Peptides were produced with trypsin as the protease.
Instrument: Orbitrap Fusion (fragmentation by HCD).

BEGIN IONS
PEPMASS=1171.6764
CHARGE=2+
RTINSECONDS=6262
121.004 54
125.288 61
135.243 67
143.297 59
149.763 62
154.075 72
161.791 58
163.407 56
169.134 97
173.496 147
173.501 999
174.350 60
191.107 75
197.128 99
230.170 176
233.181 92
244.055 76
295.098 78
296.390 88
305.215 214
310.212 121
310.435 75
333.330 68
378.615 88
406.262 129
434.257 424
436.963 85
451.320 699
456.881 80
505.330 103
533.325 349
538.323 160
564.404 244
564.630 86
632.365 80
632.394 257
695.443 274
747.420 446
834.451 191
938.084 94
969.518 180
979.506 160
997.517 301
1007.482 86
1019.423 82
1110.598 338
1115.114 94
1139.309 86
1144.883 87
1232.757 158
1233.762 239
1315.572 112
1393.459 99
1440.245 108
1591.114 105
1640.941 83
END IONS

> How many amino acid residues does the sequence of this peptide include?
It has 15 residues.

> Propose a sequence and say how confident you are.
1. (tmtpro)-EVVDSYLPVILDMIK(tmtpro)	secure, 99%

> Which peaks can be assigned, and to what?
internal-PV-CO: 169.134
internal-PV: 197.128
cleaved tag: 305.215
internal-LPV: 310.212
a1: 406.262
b1: 434.257
y1: 451.320
a2: 505.330
b2: 533.325
internal-PVILD: 538.323
y2: 564.404
b3: 632.394
y3: 695.443
b4: 747.420
b5: 834.451
a6: 969.518
b6-H2O: 979.506
b6: 997.517
b7: 1110.598
y8: 1232.757
y8 13C: 1233.762